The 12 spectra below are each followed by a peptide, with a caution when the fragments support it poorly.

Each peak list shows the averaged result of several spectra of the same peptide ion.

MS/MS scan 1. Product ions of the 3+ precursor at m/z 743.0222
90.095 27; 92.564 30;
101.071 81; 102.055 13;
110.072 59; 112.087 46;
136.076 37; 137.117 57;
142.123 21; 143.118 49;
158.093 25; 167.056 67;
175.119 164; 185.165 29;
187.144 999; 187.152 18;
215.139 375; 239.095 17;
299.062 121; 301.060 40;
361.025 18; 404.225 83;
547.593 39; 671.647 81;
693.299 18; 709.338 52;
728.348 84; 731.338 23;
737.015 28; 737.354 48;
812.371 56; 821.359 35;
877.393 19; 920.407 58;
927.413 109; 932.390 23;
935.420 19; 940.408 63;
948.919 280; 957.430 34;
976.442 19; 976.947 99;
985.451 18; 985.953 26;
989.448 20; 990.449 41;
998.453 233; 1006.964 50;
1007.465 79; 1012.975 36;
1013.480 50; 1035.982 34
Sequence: TLVGSEYNTRREQC[+57.0215]ETGAR (confidence 90%)
Matched peaks:
175.119,y1 +R
404.225,y4 +TGA
693.299,y6 +C[+57.0215]E
821.359,y7 +Q
957.430,y16++
1006.964,y17++ +V
671.647,y17+++
709.338,y18+++ +L
215.139,b2 +TL
158.093,y1-NH3
932.390,y8-H2O
812.371,y13-NH3++
920.407,y15-NH3++
948.919,y16-NH3++
998.453,y17-NH3++
187.144,a2
737.015,precursor-H2O+++
737.354,precursor-NH3+++
101.071,immonium Q
102.055,immonium E
112.087,immonium R-NH3
136.076,immonium Y
1007.465,y17++ M+1

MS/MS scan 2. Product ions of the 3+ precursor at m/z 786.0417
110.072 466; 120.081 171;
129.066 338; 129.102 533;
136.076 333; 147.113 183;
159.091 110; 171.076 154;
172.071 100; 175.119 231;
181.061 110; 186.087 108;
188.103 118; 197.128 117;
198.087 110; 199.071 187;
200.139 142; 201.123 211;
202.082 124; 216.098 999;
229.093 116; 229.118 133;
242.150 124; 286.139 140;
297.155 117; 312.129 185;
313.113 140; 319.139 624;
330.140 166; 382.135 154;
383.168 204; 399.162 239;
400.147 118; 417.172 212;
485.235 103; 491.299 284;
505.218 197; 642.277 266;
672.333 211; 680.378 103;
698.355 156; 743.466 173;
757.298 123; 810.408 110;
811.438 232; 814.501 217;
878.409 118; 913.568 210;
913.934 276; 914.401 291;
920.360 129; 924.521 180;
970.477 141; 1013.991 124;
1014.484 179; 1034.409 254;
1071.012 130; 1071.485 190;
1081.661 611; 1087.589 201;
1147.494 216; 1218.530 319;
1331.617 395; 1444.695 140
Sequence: TNNSIASSHILALNYDHWHY (confidence 99%)
Matched peaks:
319.139,y2 +HY
505.218,y3 +W
642.277,y4 +H
757.298,y5 +D
920.360,y6 +Y
1034.409,y7 +N
1147.494,y8 +L
1218.530,y9 +A
1331.617,y10 +L
1444.695,y11 +I
878.409,y14++ +SSH
913.934,y15++ +A
970.477,y16++ +I
1013.991,y17++ +S
1071.012,y18++ +N
216.098,b2 +TN
330.140,b3 +N
417.172,b4 +S
198.087,b2-H2O
199.071,b2-NH3
312.129,b3-H2O
313.113,b3-NH3
399.162,b4-H2O
400.147,b4-NH3
188.103,a2
201.123,int SI
202.082,int NS
229.093,int NN
383.168,int ASSH
110.072,immonium H
136.076,immonium Y
159.091,immonium W
1014.484,y17++ M+1

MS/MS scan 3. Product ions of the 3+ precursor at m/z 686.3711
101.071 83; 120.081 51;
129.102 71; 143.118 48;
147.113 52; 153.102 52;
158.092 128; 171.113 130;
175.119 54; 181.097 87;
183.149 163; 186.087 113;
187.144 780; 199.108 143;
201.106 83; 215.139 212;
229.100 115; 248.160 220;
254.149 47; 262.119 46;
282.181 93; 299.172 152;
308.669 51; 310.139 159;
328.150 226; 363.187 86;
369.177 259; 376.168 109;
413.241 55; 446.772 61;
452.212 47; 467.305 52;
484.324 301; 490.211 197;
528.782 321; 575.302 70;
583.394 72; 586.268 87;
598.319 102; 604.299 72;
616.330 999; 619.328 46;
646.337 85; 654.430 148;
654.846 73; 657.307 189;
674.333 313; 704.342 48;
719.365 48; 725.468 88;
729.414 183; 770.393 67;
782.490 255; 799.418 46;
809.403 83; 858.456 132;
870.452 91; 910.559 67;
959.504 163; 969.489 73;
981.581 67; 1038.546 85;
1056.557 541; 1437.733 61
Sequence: TLPMFNLAIPTELPGVDTK (confidence 99%)
Matched peaks:
147.113,y1 +K
248.160,y2 +T
363.187,y3 +D
616.330,y6 +PGV
308.669,y6++
729.414,y7 +L
858.456,y8 +E
959.504,y9 +T
1056.557,y10 +P
528.782,y10++
215.139,b2 +TL
704.342,b6
129.102,y1-H2O
598.319,y6-H2O
1038.546,y10-H2O
799.418,b7-H2O
870.452,b8-H2O
187.144,a2
171.113,int PT-CO
181.097,int PT-H2O
199.108,int PT
201.106,int PM-CO
229.100,int PM
254.149,int PGV
262.119,int FN
282.181,int AIP
299.172,int NLA
310.139,int PTE-H2O
328.150,int PTE
369.177,int PGVD
376.168,int PMF
490.211,int PMFN
674.333,int PMFNLA
120.081,immonium F

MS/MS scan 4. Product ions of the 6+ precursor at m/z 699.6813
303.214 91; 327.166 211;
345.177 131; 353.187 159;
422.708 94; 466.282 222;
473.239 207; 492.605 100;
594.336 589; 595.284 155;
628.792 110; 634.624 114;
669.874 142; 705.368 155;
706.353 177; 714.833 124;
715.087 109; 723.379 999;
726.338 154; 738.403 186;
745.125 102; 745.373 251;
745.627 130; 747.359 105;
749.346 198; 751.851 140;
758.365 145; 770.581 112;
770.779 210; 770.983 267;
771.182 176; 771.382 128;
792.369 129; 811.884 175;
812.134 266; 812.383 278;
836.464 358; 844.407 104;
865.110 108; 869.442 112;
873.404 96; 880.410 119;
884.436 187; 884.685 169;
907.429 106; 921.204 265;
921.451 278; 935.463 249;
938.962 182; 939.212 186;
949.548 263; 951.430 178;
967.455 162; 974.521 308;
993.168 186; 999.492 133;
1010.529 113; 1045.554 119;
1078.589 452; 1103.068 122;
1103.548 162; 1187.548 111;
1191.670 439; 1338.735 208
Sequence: TDKPAFSFQGHPEASPGPHDAAPLFDHFIELIEQYRK (confidence 99%)
Matched peaks:
303.214,y2 +RK
466.282,y3 +Y
594.336,y4 +Q
723.379,y5 +E
836.464,y6 +I
949.548,y7 +L
1078.589,y8 +E
1191.670,y9 +I
1338.735,y10 +F
669.874,y10++
738.403,y11++ +H
492.605,y11+++
974.521,y15++
1045.554,y17++ +AA
1103.068,y18++ +D
865.110,y22+++
993.168,y26+++
345.177,b3 +TDK
747.359,b7
749.346,b22+++
705.368,y5-H2O
706.353,y5-NH3
353.187,y5-H2O++
327.166,b3-H2O
473.239,int PLFD

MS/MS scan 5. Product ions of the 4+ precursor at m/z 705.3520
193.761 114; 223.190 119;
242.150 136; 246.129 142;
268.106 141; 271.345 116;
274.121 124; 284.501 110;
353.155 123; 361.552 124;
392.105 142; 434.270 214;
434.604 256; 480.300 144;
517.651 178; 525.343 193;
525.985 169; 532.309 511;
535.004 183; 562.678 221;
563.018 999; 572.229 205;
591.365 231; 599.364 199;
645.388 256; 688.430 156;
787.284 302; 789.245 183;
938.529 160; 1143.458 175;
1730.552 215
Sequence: TVHC[+57.0215]C[+57.0215]ELQDILQNQYSALITNIGK (confidence 60%)
Matched peaks:
532.309,y5
645.388,y6 +I
787.284,b6
1143.458,b9 +LQD
572.229,b9++

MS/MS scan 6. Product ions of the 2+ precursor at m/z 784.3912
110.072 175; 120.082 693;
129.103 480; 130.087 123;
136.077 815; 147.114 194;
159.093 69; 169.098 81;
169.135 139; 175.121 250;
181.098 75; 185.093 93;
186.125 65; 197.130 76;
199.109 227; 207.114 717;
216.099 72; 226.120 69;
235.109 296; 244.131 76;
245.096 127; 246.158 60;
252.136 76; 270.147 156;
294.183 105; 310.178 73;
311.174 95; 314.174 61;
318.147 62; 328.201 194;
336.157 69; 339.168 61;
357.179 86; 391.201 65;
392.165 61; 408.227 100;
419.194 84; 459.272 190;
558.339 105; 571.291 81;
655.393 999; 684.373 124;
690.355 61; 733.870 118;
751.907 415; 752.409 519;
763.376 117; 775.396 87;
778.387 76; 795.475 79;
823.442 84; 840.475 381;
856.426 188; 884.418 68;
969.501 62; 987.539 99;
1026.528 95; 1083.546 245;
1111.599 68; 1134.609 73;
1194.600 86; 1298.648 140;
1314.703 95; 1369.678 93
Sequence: TPASQGGIGDLYNFK (confidence 99%)
Matched peaks:
147.114,y1 +K
294.183,y2 +F
408.227,y3 +N
571.291,y4 +Y
684.373,y5 +L
856.426,y7 +GD
969.501,y8 +I
1026.528,y9 +G
1083.546,y10 +G
1298.648,y12 +SQ
1369.678,y13 +A
733.870,y14++ +P
199.109,b2 +TP
270.147,b3 +A
357.179,b4 +S
884.418,b10
129.103,y1-H2O
130.087,y1-NH3
391.201,y3-NH3
181.098,b2-H2O
252.136,b3-H2O
339.168,b4-H2O
775.396,precursor-H2O++
120.082,immonium F
136.077,immonium Y

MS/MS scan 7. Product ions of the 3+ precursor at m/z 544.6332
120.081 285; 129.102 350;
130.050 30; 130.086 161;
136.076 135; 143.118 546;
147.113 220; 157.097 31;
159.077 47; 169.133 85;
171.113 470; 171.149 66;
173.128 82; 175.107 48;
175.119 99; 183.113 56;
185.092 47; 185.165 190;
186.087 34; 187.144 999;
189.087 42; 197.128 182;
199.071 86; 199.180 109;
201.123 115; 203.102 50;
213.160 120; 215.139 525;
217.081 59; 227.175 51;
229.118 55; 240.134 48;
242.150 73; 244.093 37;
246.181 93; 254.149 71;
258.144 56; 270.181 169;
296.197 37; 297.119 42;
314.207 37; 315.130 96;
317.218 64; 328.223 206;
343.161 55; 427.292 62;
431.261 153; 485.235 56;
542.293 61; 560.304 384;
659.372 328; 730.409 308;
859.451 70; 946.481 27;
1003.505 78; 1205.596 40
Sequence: TLLVTTGSEAVENAVK (confidence 99%)
Matched peaks:
147.113,y1 +K
246.181,y2 +V
317.218,y3 +A
431.261,y4 +N
560.304,y5 +E
659.372,y6 +V
730.409,y7 +A
859.451,y8 +E
946.481,y9 +S
1003.505,y10 +G
1205.596,y12 +TT
215.139,b2 +TL
328.223,b3 +L
427.292,b4 +V
129.102,y1-H2O
130.086,y1-NH3
542.293,y5-H2O
197.128,b2-H2O
187.144,a2
143.118,int AV-CO
159.077,int TG
171.113,int AV
173.128,int VT-CO
175.107,int TT-CO
183.113,int VT-H2O
185.092,int TT-H2O
185.165,int LV-CO
186.087,int NA
189.087,int SE-CO
199.071,int SE-H2O
199.180,int LL-CO
201.123,int VT
203.102,int TT
213.160,int LV
217.081,int SE
227.175,int LL
229.118,int VE
244.093,int EN
296.197,int LVT-H2O
297.119,int ENA-H2O
314.207,int LVT
315.130,int ENA
343.161,int VEN

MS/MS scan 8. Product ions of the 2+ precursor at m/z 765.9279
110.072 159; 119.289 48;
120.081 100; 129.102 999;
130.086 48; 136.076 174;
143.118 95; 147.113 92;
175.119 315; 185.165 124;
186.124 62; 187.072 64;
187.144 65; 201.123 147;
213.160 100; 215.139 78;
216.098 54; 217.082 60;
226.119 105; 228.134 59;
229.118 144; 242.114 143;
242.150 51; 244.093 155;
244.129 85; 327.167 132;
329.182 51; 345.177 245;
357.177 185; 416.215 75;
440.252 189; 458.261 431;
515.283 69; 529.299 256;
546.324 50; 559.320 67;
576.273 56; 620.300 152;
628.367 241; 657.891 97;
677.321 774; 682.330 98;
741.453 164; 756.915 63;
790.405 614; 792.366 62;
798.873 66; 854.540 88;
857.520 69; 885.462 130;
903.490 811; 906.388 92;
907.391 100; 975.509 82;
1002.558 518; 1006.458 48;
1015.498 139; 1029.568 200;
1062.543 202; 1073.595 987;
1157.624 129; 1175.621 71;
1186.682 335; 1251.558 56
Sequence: TDKIAVLLGGTSAER (confidence 99%)
Matched peaks:
175.119,y1 +R
620.300,y6
677.321,y7 +G
790.405,y8 +L
903.490,y9 +L
1002.558,y10 +V
1073.595,y11 +A
1186.682,y12 +I
657.891,y13++ +K
217.082,b2 +TD
345.177,b3 +K
458.261,b4 +I
529.299,b5 +A
628.367,b6 +V
741.453,b7 +L
854.540,b8 +L
327.167,b3-H2O
440.252,b4-H2O
185.165,int VL-CO
213.160,int VL
216.098,int GGT
228.134,int LGG
244.129,int DK
329.182,int LGGT

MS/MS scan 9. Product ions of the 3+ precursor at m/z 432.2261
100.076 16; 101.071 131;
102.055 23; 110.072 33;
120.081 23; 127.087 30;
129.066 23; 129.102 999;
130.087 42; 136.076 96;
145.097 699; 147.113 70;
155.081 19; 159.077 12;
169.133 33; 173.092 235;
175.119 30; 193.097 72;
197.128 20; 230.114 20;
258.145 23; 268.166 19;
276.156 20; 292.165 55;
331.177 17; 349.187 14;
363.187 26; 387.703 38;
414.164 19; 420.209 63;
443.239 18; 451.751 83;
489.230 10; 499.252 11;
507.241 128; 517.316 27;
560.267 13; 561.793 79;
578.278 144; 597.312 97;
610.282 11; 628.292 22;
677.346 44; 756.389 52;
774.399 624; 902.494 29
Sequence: TAGYKPVASGSEK (confidence 99%)
Matched peaks:
147.113,y1 +K
276.156,y2 +E
363.187,y3 +S
420.209,y4 +G
507.241,y5 +S
578.278,y6 +A
677.346,y7 +V
774.399,y8 +P
387.703,y8++
902.494,y9 +K
451.751,y9++
561.793,y11++ +GY
597.312,y12++ +A
173.092,b2 +TA
230.114,b3 +G
129.102,y1-H2O
130.087,y1-NH3
258.145,y2-H2O
489.230,y5-H2O
560.267,y6-H2O
756.389,y8-H2O
443.239,y9-NH3++
155.081,b2-H2O
145.097,a2
101.071,int AG-CO
129.066,int AG
159.077,int AS
169.133,int PV-CO
197.128,int PV
268.166,int PVA
292.165,int YK
349.187,int GYK
499.252,int PVASGS
102.055,immonium E
136.076,immonium Y

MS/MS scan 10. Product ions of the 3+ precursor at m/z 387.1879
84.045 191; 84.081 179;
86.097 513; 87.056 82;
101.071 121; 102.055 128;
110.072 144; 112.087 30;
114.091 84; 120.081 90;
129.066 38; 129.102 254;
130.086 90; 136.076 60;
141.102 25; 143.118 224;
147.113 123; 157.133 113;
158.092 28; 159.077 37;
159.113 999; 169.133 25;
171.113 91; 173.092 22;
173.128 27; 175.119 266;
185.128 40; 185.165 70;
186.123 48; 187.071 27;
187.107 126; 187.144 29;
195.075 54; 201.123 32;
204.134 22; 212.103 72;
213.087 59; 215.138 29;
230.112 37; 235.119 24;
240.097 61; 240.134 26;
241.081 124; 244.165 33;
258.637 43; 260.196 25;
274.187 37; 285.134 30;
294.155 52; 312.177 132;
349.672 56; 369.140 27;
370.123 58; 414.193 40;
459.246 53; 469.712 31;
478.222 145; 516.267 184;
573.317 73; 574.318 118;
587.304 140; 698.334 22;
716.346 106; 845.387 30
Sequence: SVQEEAGFHR (confidence 99%)
Matched peaks:
175.119,y1 +R
312.177,y2 +H
459.246,y3 +F
516.267,y4 +G
258.637,y4++
587.304,y5 +A
294.155,y5++
716.346,y6 +E
845.387,y7 +E
187.107,b2 +SV
158.092,y1-NH3
698.334,y6-H2O
349.672,y6-H2O++
414.193,y7-H2O++
478.222,y8-H2O++
159.113,a2
129.066,int AG
285.134,int FH
84.045,immonium E-H2O
101.071,immonium Q
102.055,immonium E
110.072,immonium H
112.087,immonium R-NH3
120.081,immonium F

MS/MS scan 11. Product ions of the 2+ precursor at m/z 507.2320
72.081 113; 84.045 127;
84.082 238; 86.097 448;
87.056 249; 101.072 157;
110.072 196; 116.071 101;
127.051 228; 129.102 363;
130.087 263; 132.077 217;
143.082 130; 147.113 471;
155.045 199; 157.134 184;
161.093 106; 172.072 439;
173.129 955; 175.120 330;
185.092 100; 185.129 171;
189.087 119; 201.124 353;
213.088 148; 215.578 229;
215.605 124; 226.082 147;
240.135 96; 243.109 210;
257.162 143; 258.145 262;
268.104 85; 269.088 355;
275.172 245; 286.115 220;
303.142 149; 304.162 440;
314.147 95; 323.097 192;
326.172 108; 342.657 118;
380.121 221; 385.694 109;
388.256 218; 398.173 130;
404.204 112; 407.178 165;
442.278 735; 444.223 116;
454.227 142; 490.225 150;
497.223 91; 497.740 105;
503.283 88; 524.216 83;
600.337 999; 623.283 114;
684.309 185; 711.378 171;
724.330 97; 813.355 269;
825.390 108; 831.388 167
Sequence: STTTVDM[+15.9949]SR (confidence 90%)
Matched peaks:
175.120,y1 +R
524.216,y4 +DM[+15.9949]S
623.283,y5 +V
724.330,y6 +T
189.087,b2 +ST
303.142,y5-H2O++
161.093,a2
72.081,immonium V

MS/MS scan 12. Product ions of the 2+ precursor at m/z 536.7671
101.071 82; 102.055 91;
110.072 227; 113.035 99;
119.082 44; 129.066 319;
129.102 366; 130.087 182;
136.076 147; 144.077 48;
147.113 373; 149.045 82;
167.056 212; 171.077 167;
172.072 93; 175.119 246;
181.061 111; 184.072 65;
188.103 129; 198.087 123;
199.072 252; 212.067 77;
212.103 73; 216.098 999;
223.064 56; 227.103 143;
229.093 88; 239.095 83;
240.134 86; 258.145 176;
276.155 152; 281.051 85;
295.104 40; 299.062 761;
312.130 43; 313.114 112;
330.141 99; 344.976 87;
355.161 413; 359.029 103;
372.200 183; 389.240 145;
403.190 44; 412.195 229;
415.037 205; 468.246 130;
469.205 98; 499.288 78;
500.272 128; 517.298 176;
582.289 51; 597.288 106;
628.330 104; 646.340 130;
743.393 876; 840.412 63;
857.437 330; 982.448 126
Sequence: TNNPEQLEK (confidence 99%)
Matched peaks:
147.113,y1 +K
276.155,y2 +E
389.240,y3 +L
517.298,y4 +Q
646.340,y5 +E
743.393,y6 +P
372.200,y6++
857.437,y7 +N
216.098,b2 +TN
330.141,b3 +N
129.102,y1-H2O
130.087,y1-NH3
258.145,y2-H2O
499.288,y4-H2O
500.272,y4-NH3
628.330,y5-H2O
840.412,y7-NH3
198.087,b2-H2O
199.072,b2-NH3
312.130,b3-H2O
313.114,b3-NH3
188.103,a2
212.103,int NP
227.103,int PE
229.093,int NN
355.161,int PEQ
468.246,int PEQL
469.205,int NPEQ
597.288,int PEQLE
101.071,immonium Q
102.055,immonium E

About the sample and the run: This one is from Escherichia coli. Tandem mass spectra were obtained by HCD.